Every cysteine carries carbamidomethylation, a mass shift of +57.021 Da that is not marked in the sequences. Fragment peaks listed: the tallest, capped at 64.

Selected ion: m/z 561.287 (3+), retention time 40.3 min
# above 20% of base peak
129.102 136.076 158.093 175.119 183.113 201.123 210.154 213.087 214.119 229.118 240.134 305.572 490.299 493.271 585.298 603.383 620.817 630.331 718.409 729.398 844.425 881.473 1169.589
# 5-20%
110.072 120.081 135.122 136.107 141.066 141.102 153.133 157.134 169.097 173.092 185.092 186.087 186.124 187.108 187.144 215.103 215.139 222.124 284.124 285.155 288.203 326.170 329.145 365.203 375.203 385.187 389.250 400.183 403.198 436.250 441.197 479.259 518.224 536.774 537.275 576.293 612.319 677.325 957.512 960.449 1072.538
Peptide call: LDVNAPDIDVHGPEGK[Label:13C(6)]
Confidence: very high
Mods: a heavy SILAC label on K16
Explained intensity: 64%
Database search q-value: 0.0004
From protein: AHNAK nucleoprotein (Ahnak, E9Q616)
Protein's organism: Mus musculus
Measured neutral mass: 1680.839 Da
Order taken from the database: L1-D2, V3-N4, P13-E14
Assignments: 585.298 [y11^2]; 229.118 [b2]; 493.271 [y5]; 1169.589 [y11]; 213.087 [internal PD]; 201.123 [a2]; 630.331 [y6]; 214.119 [internal VN]; 158.093 [internal NA-CO]; 210.154 [y2]; 844.425 [y8]; 729.398 [y7]; 620.817 [y12^2]; 329.145 [internal DVN]; 441.197 [internal PDID]; 186.087 [internal NA]; 957.512 [y9]; 187.108 [internal DV-CO]; 1072.538 [y10]; 135.122 [y1-H2O]; 436.250 [y4]; 479.259 [y9^2]; 677.325 [internal PDIDVH]; 110.072 [immonium H]; 576.293 [y11-H2O^2]; 285.155 [internal VNA]; 215.103 [internal DV]; 169.097 [internal AP]; 326.170 [internal PDI]; 284.124 [internal APD]; 141.102 [internal AP-CO]; 400.183 [internal DVNA]; 612.319 [y6-H2O]; 153.133 [y1]; 365.203 [y7^2]; 186.124 [internal VN-CO]; 185.092 [internal PD-CO]; 537.275 [y10^2+i]; 536.774 [y10^2]; 136.107 [y1-NH3]

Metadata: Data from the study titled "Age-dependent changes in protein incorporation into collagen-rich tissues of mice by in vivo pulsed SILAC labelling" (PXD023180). The sample derives from Mus musculus. Recorded for this sample: treatment: pulsed SILAC heavy lysine diet. Digestion of the proteins employed trypsin. Fragmentation mode: HCD.